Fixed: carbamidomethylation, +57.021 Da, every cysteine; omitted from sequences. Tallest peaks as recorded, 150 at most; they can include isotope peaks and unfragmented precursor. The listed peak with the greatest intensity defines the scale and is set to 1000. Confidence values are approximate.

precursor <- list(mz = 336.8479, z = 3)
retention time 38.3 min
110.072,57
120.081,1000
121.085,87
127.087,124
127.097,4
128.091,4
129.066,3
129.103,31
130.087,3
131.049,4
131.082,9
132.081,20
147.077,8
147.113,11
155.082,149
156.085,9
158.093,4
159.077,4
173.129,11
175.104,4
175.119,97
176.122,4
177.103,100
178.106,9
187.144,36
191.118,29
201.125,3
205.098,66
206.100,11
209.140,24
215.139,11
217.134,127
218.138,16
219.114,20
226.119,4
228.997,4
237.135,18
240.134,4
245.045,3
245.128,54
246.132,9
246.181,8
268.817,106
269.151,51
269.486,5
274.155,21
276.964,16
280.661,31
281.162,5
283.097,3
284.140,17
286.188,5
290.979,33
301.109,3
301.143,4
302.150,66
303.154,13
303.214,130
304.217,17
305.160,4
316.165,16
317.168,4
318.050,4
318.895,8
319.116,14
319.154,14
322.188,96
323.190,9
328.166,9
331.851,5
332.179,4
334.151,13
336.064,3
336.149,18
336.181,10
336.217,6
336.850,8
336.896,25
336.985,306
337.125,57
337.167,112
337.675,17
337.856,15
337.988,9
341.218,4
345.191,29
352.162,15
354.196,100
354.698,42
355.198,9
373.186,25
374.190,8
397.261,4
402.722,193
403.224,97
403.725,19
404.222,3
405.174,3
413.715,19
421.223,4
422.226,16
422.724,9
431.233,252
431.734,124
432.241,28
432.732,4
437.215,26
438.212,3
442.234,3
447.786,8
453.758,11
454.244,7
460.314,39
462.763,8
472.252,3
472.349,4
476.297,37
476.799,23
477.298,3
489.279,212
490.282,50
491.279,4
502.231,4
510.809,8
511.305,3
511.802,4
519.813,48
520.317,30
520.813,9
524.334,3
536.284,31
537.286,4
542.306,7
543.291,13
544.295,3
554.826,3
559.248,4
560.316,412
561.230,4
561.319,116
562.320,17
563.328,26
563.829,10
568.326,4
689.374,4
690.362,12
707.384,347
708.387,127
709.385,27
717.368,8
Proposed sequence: FGPFAGEKR - 0.99
Elemental formula: C47H69N13O12 | Calculated monoisotopic mass: 1007.5189 Da | Precursor error: +3.0 ppm | Matched intensity: 75% | Protein: PR domain zinc finger protein 5 (PRDM5, Q9NQX1) | Protein positions: 35-43 | Order not shown by the fragments: G6-E7
Fragment ions: 120.081 (immonium F), 121.085 (immonium F isotope), 127.087 (int. GP-28), 128.091 (int. GP-28 isotope), 129.066 (int. AG), 155.082 (int. GP), 156.085 (int. GP isotope), 158.093 (y1-17), 175.119 (y1), 176.122 (y1 isotope), 177.103 (a2), 178.106 (a2 isotope), 191.118 (int. FA-28), 205.098 (b2), 206.100 (b2 isotope), 217.134 (int. PF-28), 218.138 (int. PF-28 isotope), 219.114 (int. FA), 245.128 (int. PF), 246.132 (int. PF isotope), 268.817 (y7^3+), 269.151 (y7^3+ isotope), 269.486 (y7^3+ 2nd isotope), 274.155 (a3), 280.661 (y5^2+), 281.162 (y5^2+ isotope), 284.140 (b3-18), 286.188 (y2-17), 302.150 (b3), 303.154 (b3 isotope), 303.214 (y2), 304.217 (y2 isotope), 316.165 (int. PFA), 317.168 (int. PFA isotope), 336.850 (precursor^3+), 345.191 (y6-18^2+), 354.196 (y6^2+), 354.698 (y6^2+ isotope), 355.198 (y6^2+ 2nd isotope), 373.186 (int. GPFA), 374.190 (int. GPFA isotope), 402.722 (y7^2+), 403.224 (y7^2+ isotope), 403.725 (y7^2+ 2nd isotope), 405.174 (int. FAGE), 422.226 (y8-18^2+), 422.724 (y8-18^2+ isotope), 431.233 (y8^2+), 431.734 (y8^2+ isotope), 472.252 (y4-17), 489.279 (y4), 490.282 (y4 isotope), 502.231 (int. PFAGE), 542.306 (y5-18), 543.291 (y5-17), 544.295 (y5-17 isotope), 560.316 (y5), 561.319 (y5 isotope), 562.320 (y5 2nd isotope), 689.374 (y6-18), 690.362 (y6-17), 707.384 (y6), 708.387 (y6 isotope), 709.385 (y6 2nd isotope)

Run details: Sample species: Homo sapiens. The digest was prepared with trypsin. How were the ions fragmented? By HCD.